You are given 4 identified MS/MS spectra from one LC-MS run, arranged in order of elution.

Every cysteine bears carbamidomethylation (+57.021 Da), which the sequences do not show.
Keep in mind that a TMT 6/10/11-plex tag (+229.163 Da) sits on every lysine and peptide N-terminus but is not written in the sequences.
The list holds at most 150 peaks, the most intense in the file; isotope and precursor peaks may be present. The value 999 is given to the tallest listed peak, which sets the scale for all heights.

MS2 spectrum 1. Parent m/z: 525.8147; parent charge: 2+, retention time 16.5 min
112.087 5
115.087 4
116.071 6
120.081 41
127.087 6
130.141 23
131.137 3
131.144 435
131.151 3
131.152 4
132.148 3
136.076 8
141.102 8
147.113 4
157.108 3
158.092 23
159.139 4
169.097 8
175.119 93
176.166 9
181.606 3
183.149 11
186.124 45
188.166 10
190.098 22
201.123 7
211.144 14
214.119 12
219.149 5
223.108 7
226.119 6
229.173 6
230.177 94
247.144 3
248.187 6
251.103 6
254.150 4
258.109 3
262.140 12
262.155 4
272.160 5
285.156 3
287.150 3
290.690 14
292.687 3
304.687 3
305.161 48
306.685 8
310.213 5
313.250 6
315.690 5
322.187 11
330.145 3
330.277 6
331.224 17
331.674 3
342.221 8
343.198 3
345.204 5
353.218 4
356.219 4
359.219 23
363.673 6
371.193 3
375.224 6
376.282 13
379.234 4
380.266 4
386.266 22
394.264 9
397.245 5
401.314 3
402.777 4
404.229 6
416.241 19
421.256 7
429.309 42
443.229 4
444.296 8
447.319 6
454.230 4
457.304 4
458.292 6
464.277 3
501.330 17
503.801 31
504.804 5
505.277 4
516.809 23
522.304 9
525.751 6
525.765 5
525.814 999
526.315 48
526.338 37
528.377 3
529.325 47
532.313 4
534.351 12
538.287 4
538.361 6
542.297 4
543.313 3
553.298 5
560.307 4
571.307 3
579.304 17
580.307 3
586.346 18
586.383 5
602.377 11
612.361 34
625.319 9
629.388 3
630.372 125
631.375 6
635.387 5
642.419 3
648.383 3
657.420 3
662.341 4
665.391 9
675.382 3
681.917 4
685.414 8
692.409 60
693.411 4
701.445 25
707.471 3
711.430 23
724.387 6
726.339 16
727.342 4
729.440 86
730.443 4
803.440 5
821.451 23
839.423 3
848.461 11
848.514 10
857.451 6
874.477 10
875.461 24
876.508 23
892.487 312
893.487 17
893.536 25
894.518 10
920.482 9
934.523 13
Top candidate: EGLTVFR
Confidence in the match: 95%
Precursor mass error: +7.2 ppm
Annotation: 112.087 (Imm-R-NH3), 120.081 (Imm-F), 130.141 (reporter), 131.137 (reporter), 131.144 (reporter), 131.151 (reporter), 132.148 (reporter isotope), 157.108 (y1-H2O), 158.092 (y1-NH3), 175.119 (y1), 254.150 (internal-GLT-H2O), 272.160 (internal-GLT), 305.161 (y2-NH3), 322.187 (y2), 331.224 (a1), 359.219 (b1), 404.229 (y3-NH3), 416.241 (b2), 421.256 (y3), 501.330 (a3), 505.277 (y4-NH3), 516.809 (precursor-H2O++), 522.304 (y4), 525.814 (precursor++), 526.315 (precursor++ isotope), 529.325 (b3), 602.377 (a4), 612.361 (b4-H2O), 630.372 (b4), 631.375 (b4 isotope), 635.387 (y5), 675.382 (y6-NH3), 692.409 (y6), 693.411 (y6 isotope), 701.445 (a5), 711.430 (b5-H2O), 729.440 (b5), 730.443 (b5 isotope), 848.514 (a6), 876.508 (b6)

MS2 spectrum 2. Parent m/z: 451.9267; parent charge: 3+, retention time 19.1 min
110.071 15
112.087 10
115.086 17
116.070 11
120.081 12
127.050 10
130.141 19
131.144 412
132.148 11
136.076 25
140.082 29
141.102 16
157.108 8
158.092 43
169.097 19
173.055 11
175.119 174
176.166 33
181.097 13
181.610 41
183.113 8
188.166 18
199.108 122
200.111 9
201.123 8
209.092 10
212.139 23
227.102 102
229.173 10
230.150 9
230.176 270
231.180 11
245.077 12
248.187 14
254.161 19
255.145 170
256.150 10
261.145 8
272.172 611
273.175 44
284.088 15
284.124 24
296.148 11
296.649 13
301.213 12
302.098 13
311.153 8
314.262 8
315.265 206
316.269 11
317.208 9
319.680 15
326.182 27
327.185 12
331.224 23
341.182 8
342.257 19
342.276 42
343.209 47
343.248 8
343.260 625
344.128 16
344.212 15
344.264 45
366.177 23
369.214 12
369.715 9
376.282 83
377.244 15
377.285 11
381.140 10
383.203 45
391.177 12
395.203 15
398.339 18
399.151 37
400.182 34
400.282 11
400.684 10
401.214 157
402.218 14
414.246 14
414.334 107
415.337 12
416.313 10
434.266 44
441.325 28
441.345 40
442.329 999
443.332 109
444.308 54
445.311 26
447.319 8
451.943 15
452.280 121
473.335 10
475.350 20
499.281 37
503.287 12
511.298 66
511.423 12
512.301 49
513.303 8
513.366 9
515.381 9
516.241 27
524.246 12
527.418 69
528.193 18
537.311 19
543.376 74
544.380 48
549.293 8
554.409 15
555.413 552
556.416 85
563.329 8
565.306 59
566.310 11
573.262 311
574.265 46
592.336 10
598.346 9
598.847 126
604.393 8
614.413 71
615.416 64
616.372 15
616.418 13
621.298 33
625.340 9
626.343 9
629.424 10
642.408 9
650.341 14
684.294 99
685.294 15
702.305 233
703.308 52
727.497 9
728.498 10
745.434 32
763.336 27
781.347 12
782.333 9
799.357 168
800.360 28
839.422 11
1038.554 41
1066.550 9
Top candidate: IVLPEGDEPR
Confidence in the match: 99%
Precursor mass error: +5.9 ppm
Annotation: 112.087 (Imm-R-NH3), 130.141 (reporter), 131.144 (reporter), 132.148 (reporter isotope), 157.108 (y1-H2O), 158.092 (y1-NH3), 173.055 (internal-GD), 175.119 (y1), 199.108 (internal-PE-CO), 200.111 (internal-PE-CO isotope), 209.092 (internal-PE-H2O), 227.102 (internal-PE), 245.077 (internal-DE), 254.161 (y2-H2O), 255.145 (y2-NH3), 256.150 (y2-NH3 isotope), 272.172 (y2), 273.175 (y2 isotope), 284.088 (internal-EGD-H2O), 284.124 (internal-PEG), 302.098 (internal-EGD), 383.203 (y3-H2O), 391.177 (y7-H2O++), 399.151 (internal-PEGD), 400.182 (y7++), 400.684 (y7++ isotope), 401.214 (y3), 402.218 (y3 isotope), 516.241 (y4), 528.193 (internal-PEGDE), 573.262 (y5), 574.265 (y5 isotope), 684.294 (y6-H2O), 685.294 (y6-H2O isotope), 702.305 (y6), 703.308 (y6 isotope), 781.347 (y7-H2O), 782.333 (y7-NH3), 799.357 (y7), 800.360 (y7 isotope)

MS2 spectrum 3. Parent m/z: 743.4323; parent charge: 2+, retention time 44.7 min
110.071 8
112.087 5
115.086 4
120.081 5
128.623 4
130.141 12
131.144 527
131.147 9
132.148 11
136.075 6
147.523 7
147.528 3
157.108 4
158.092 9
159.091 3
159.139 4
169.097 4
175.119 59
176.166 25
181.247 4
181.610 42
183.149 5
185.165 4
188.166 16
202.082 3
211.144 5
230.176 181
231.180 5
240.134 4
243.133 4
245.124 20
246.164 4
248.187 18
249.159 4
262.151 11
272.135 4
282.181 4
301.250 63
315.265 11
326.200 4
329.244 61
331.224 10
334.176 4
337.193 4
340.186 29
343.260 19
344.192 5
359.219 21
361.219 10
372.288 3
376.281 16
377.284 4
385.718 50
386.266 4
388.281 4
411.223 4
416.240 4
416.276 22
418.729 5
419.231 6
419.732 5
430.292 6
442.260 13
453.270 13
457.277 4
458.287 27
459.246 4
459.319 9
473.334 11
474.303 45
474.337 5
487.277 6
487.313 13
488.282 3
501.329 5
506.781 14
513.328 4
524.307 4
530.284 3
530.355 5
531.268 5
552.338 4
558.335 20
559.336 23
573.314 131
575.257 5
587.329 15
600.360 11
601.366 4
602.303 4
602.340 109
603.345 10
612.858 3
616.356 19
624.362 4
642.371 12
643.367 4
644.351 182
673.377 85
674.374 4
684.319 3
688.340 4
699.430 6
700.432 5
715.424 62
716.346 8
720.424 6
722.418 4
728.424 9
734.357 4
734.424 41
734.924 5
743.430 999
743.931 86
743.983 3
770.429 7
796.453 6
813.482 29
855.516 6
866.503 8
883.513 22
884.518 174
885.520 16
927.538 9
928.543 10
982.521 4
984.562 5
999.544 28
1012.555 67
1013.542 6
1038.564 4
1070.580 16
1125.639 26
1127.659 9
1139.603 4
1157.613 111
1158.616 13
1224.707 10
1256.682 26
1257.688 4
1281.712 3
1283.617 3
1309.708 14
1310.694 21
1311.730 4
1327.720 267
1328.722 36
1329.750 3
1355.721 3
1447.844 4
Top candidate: VSADAPLELVSR
Confidence in the match: 99%
Precursor mass error: +6.7 ppm
Annotation: 112.087 (Imm-R-NH3), 130.141 (reporter), 131.144 (reporter), 131.147 (reporter), 132.148 (reporter isotope), 157.108 (y1-H2O), 158.092 (y1-NH3), 169.097 (internal-AP), 175.119 (y1), 183.149 (internal-PL-CO), 211.144 (internal-PL), 243.133 (internal-LE), 245.124 (y2-NH3), 262.151 (y2), 282.181 (internal-APL), 301.250 (a1), 329.244 (b1), 340.186 (internal-PLE), 344.192 (y3-NH3), 361.219 (y3), 388.281 (a2), 411.223 (internal-APLE), 416.276 (b2), 453.270 (internal-PLEL), 457.277 (y4-NH3), 459.319 (a3), 474.303 (y4), 487.313 (b3), 552.338 (internal-PLELV), 602.340 (b4), 603.345 (b4 isotope), 673.377 (b5), 674.374 (b5 isotope), 734.424 (precursor-H2O++), 734.924 (precursor-H2O++ isotope), 743.430 (precursor++), 743.931 (precursor++ isotope), 770.429 (b6), 796.453 (y7-NH3), 813.482 (y7), 855.516 (a7), 866.503 (y8-H2O), 883.513 (b7), 884.518 (y8), 885.520 (y8 isotope), 982.521 (y9-NH3), 984.562 (a8), 999.544 (y9), 1012.555 (b8), 1070.580 (y10), 1125.639 (b9), 1139.603 (y11-H2O), 1157.613 (y11), 1158.616 (y11 isotope), 1224.707 (b10), 1311.730 (b11)

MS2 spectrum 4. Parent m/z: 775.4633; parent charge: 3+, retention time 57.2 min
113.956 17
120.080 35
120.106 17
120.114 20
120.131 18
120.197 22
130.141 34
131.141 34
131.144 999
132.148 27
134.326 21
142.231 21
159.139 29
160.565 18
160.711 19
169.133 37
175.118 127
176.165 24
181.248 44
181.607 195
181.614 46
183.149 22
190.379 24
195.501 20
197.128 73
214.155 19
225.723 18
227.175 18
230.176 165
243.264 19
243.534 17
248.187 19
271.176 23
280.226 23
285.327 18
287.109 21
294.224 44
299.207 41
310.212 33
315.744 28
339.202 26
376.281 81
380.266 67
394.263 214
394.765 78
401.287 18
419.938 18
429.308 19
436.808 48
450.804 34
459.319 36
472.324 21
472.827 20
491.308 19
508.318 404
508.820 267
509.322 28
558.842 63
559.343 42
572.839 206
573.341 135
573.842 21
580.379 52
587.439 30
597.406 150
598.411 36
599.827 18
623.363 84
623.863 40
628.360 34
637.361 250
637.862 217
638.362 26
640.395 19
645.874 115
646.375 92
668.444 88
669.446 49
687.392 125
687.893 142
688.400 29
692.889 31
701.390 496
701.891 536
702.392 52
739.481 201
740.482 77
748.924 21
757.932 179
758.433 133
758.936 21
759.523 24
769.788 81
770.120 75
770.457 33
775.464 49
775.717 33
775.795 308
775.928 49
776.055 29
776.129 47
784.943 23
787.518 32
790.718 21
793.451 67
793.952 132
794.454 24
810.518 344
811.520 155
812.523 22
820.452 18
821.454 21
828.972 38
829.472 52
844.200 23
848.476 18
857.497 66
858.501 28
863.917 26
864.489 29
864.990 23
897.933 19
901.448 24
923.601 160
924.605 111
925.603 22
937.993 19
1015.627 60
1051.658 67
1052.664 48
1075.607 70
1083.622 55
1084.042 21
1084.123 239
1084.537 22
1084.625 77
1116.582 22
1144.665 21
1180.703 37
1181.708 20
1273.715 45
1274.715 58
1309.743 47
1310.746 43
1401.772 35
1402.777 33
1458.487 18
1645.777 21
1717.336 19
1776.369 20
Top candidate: KAEIDEEQLAAAPVIIR
Confidence in the match: 99%
Precursor mass error: +7.0 ppm
Annotation: 130.141 (reporter), 131.141 (reporter), 131.144 (reporter), 132.148 (reporter isotope), 169.133 (internal-PV-CO), 175.118 (y1), 197.128 (internal-PV), 227.175 (internal-II), 271.176 (y2-NH3), 294.224 (b1++), 299.207 (y5++), 310.212 (internal-PVI), 339.202 (internal-AAPV), 394.263 (b3++), 394.765 (b3++ isotope), 401.287 (y3), 450.804 (b4++), 508.318 (b5++), 508.820 (b5++ isotope), 509.322 (b5++ 2nd isotope), 572.839 (b6++), 573.341 (b6++ isotope), 573.842 (b6++ 2nd isotope), 580.379 (y5-NH3), 587.439 (b1), 597.406 (y5), 598.411 (y5 isotope), 628.360 (b7-H2O++), 637.361 (b7++), 637.862 (b7++ isotope), 638.362 (b7++ 2nd isotope), 668.444 (y6), 669.446 (y6 isotope), 692.889 (b8-NH3++), 701.390 (b8++), 701.891 (b8++ isotope), 702.392 (b8++ 2nd isotope), 739.481 (y7), 740.482 (y7 isotope), 748.924 (b9-H2O++), 757.932 (b9++), 758.433 (b9++ isotope), 758.936 (b9++ 2nd isotope), 759.523 (a3), 769.788 (precursor-NH3+++), 770.120 (precursor-NH3+++ isotope), 770.457 (precursor-NH3+++ 2nd isotope), 775.464 (precursor+++), 784.943 (b10-NH3++), 787.518 (b3), 793.451 (b10++), 810.518 (y8), 811.520 (y8 isotope), 812.523 (y8 2nd isotope), 820.452 (b11-NH3++), 828.972 (b11++), 829.472 (b11++ isotope), 864.489 (b12++), 864.990 (b12++ isotope), 923.601 (y9), 924.605 (y9 isotope), 925.603 (y9 2nd isotope), 1015.627 (b5), 1051.658 (y10), 1052.664 (y10 isotope), 1075.607 (b16++), 1144.665 (b6), 1180.703 (y11), 1181.708 (y11 isotope), 1273.715 (b7), 1274.715 (b7 isotope), 1309.743 (y12), 1310.746 (y12 isotope), 1401.772 (b8), 1402.777 (b8 isotope)

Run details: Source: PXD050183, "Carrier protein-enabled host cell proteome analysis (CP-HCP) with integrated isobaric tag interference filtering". Source organism: Escherichia coli. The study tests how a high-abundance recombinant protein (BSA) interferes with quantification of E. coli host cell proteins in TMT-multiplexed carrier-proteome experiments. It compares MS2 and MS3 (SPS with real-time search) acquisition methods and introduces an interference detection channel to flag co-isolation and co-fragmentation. Experimental condition: strain: DH5-alpha; material: cell lysate digest; medium: LB broth. Enzyme used for proteolysis: trypsin. Measured on Orbitrap Fusion (HCD).